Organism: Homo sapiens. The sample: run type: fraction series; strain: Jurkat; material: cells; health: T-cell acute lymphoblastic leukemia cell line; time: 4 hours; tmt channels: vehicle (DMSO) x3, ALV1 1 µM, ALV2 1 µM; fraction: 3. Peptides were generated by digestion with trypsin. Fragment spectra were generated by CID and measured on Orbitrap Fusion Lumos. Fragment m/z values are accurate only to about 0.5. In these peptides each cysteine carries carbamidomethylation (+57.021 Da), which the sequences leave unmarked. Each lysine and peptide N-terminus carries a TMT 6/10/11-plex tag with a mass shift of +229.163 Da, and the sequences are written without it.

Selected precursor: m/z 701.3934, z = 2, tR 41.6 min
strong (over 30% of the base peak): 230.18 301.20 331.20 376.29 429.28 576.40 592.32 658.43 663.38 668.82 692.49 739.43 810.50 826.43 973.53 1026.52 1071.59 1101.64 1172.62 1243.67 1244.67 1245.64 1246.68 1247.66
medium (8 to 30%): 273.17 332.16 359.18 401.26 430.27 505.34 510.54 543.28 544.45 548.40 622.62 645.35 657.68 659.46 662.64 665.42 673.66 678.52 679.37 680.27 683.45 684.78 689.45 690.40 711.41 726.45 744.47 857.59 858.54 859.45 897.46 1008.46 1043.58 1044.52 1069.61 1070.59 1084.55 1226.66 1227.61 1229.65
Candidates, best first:
#1 AQFYASEK (0.99)
Monoisotopic mass: 1400.7706 Da
Mass error: +1.2 ppm
Explained intensity: 48%
Bond coverage: 7 of 7
Protein match: Mitochondrial nucleoid-associated protein 1 (MTNAP1, Q9BSJ5)
Position in protein: 138-145
Fragment annotation: 273.17: a1 | 301.20: b1 | 359.18: y1-17 | 376.29: y1 | 401.26: a2 | 429.28: b2 | 430.27: b2 13C | 505.34: y2 | 548.40: a3 | 576.40: b3 | 592.32: y3 | 645.35: y4-18 | 663.38: y4 | 692.49: precursor-18^2+ | 711.41: a4 | 739.43: b4 | 810.50: b5 | 826.43: y5 | 897.46: b6 | 973.53: y6 | 1008.46: b7-18 | 1026.52: b7 | 1084.55: y7-17 | 1101.64: y7